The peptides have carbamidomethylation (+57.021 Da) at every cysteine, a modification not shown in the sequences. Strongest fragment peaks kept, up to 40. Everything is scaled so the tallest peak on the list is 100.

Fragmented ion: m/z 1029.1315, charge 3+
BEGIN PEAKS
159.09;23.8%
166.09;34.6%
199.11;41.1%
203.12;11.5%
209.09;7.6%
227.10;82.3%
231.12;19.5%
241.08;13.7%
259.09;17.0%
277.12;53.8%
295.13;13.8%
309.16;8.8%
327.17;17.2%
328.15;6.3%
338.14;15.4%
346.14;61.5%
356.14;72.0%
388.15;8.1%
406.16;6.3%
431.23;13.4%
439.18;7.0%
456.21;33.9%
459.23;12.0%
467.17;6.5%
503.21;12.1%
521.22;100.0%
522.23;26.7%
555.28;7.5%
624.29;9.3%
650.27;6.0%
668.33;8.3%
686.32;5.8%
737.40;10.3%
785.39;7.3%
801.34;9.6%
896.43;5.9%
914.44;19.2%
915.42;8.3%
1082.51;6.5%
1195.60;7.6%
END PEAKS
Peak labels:
159.09 → imm W
166.09 → y1
199.11 → PT internal
203.12 → a2
209.09 → EP-H2O internal
227.10 → EP internal
231.12 → b2
241.08 → EE-H2O internal
259.09 → EE internal
277.12 → y2-H2O
295.13 → y2
309.16 → PTQ-H2O internal
327.17 → PTQ internal
338.14 → EPE-H2O internal
346.14 → b3
356.14 → EPE internal
406.16 → y3-H2O
431.23 → a4
456.21 → PTQE internal
459.23 → b4
503.21 → y4-H2O
521.22 → y4
650.27 → y5
785.39 → b7
896.43 → b8-H2O
914.44 → b8
1082.51 → b10
1195.60 → b11
Leading candidate: VMDLPTQEPALGTTCYASGWGSIEPEEF
Match confidence: probable, 90%
Other possibilities: n/a
PTMs: only the fixed ones
Calculated mass: 3084.3733 Da
Intensity explained: 86%
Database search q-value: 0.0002
Source protein: Prostate-specific antigen (KLK3, P07288)
Neutral mass: 3084.373 Da
Specificity: one end was not made by the enzyme
Order taken from the database: V1-M2, P5-Q7, P9-A10, G12-I23, P25-E26

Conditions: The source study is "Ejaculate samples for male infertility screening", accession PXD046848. Species sampled: Homo sapiens. The sample: material: seminal plasma; clinical group: healthy normozoospermic fertile. The digestion used trypsin. The mass spectrometer was Q Exactive HF.